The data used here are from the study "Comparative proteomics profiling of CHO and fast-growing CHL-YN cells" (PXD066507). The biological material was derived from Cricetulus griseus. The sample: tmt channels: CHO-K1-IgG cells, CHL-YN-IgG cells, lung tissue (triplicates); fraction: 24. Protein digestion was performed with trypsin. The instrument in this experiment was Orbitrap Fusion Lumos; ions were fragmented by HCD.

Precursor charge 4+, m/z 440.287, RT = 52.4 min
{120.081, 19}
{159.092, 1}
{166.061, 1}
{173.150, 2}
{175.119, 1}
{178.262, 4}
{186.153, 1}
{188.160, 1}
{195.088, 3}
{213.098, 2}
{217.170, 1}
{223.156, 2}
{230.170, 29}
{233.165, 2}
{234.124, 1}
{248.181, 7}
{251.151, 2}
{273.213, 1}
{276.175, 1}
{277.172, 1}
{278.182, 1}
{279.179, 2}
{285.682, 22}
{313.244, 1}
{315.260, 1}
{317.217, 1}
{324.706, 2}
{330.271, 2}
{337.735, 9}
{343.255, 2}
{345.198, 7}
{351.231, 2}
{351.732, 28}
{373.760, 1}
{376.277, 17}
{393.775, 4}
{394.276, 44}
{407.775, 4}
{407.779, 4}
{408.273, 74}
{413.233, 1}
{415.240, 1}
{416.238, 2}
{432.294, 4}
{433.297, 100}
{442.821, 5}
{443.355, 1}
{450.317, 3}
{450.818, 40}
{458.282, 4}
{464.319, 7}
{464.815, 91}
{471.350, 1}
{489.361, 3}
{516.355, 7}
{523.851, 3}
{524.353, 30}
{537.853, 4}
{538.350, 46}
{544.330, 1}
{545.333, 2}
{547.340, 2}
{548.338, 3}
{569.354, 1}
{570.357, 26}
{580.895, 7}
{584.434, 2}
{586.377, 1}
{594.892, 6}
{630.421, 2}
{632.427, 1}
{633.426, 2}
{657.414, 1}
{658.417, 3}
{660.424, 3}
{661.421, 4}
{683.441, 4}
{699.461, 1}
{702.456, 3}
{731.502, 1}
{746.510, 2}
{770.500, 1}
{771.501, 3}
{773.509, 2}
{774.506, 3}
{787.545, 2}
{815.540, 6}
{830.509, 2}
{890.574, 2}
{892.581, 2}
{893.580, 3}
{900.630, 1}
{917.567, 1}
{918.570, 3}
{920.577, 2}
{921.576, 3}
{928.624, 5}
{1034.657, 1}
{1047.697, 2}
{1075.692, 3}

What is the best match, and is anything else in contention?
[TMT6plex]-DK[TMT6plex]IIFLHGK[TMT6plex], 0.99

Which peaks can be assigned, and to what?
433.297: y2
464.815: b4++
408.273: b3++
538.350: b5++
230.170: whole tag
351.732: b2++
570.357: y3
285.682: y3++
120.081: Imm-F
376.277: y1
345.198: b1
594.892: b6++
815.540: b3
928.624: b4
683.441: y4
702.456: b2
1075.692: b5
195.088: int(HG)
830.509: y5
787.545: a3
251.151: int(LH)
223.156: int(LH-CO)
584.434: int(K[TMT6plex]II)
1047.697: a5
586.377: b6-NH3++
471.350: int(K[TMT6plex]I)
443.355: int(K[TMT6plex]I-CO)
277.172: y3-NH3++
731.502: int(K[TMT6plex]IIF)
900.630: a4

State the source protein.
m7GpppX diphosphatase (Dcps, G3HFJ1), residues 58 to 66.

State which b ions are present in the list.
b1, b2, b3, b4, b5 and b6.

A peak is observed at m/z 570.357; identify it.
The ion y3 gives the peak at m/z 570.357; it corresponds to the last 3 residues (HGK), charge 1+.